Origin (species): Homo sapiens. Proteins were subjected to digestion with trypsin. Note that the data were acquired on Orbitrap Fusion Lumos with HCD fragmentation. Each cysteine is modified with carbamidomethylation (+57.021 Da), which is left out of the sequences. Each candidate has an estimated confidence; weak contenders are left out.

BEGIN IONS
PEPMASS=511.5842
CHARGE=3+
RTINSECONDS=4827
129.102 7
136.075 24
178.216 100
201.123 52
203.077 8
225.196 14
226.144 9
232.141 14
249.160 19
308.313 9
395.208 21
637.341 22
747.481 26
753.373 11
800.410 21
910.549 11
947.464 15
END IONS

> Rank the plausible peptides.
DLEDLFYK[GG]YGR
Estimated confidence: secure, 99%

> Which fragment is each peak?
136.075 → imm. Y
201.123 → a2
232.141 → y2
395.208 → y3
637.341 → y4
800.410 → y5
947.464 → y6